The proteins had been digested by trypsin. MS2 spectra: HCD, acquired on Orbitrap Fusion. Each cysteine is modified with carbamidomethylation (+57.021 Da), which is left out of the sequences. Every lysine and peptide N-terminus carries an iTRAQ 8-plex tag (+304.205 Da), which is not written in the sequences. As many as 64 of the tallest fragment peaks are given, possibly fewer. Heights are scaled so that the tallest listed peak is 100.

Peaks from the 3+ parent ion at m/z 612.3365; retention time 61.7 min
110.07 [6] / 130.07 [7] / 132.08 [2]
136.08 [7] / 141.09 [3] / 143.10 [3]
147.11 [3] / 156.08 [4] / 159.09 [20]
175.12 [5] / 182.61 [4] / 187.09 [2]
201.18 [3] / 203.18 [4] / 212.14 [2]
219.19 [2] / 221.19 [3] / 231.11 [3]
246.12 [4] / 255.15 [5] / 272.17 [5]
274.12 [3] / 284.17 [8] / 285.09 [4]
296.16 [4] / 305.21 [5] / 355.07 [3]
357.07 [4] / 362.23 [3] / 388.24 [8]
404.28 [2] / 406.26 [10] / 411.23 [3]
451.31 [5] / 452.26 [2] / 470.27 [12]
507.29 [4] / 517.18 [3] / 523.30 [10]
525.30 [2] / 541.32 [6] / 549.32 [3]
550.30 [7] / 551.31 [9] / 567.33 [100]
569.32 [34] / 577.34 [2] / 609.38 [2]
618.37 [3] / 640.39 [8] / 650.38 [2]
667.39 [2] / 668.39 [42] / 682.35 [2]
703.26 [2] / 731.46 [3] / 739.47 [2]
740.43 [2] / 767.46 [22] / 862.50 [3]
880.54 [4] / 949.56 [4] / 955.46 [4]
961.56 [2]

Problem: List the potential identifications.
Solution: TYVVLSWDPPTPR
Conf.: 99%

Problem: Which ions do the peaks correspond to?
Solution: 175.12 -> y1 | 272.17 -> y2 | 470.27 -> y4 | 567.33 -> y5 | 284.17 -> y5^2+ | 682.35 -> y6 | 955.46 -> y8 | 406.26 -> b1 | 569.32 -> b2 | 668.39 -> b3 | 767.46 -> b4 | 880.54 -> b5 | 255.15 -> y2-17 | 452.26 -> y4-18 | 549.32 -> y5-18 | 550.30 -> y5-17 | 551.31 -> b2-18 | 650.38 -> b3-18 | 949.56 -> b6-18 | 541.32 -> a2 | 640.39 -> a3 | 739.47 -> a4 | 246.12 -> internal SW-28 | 274.12 -> internal SW | 296.16 -> internal PPT | 136.08 -> immonium Y | 159.09 -> immonium W

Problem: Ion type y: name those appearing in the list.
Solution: y1, y2, y4, y5, y6 and y8.

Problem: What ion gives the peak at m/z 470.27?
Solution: m/z 470.27 is labelled y4, which refers to the last 4 residues (PTPR), charge 1+.

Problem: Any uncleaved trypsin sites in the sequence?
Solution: Missed sites: 0.

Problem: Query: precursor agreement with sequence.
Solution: Compared with the calculated m/z (612.3383), the error amounts to -3.0 ppm.